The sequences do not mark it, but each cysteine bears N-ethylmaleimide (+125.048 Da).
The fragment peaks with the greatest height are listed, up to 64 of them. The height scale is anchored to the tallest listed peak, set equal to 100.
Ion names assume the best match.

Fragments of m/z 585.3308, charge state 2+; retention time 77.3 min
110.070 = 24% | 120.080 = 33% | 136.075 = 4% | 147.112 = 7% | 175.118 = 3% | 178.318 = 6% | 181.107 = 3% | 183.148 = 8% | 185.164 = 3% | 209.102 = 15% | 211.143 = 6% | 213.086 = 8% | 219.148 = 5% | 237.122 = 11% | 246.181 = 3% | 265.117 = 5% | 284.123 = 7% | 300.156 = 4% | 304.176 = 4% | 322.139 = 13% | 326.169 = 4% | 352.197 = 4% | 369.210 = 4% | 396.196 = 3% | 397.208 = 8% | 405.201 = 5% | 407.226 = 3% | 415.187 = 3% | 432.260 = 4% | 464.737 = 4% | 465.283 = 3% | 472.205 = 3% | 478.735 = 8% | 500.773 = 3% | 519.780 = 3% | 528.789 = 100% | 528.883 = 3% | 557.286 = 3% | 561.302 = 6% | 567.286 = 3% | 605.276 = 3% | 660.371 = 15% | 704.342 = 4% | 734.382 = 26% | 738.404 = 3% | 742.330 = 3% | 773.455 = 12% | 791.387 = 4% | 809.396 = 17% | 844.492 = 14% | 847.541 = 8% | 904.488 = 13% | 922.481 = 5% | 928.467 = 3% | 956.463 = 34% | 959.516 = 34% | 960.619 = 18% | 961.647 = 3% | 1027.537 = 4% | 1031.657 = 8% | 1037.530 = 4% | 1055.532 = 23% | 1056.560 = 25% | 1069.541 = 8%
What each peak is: 147.112 = y1, 246.181 = y2, 432.260 = y3, 561.302 = y4, 660.371 = y5, 773.455 = y6, 844.492 = y7, 959.516 = y8, 1056.560 = y9, 528.789 = y9^2, 211.143 = b2, 326.169 = b3, 397.208 = b4, 738.404 = b7, 519.780 = y9-H2O^2, 183.148 = a2, 369.210 = a4, 284.123 = int(PDA), 300.156 = int(DAL)
Possible identities:
1. LPDALVEWVK (confidence 0.99)
Elemental formula: C56H88N12O15; Monoisotopic mass: 1168.6492 Da; Share of listed intensity explained: 42%; Cleavages seen: 9 of 9; Measured neutral mass: 1168.647 Da; Residues the ladder does not order: none

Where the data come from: The study's record names Yarrowia lipolytica and Rhodotorula toruloides. Protease used: trypsin. These are HCD spectra.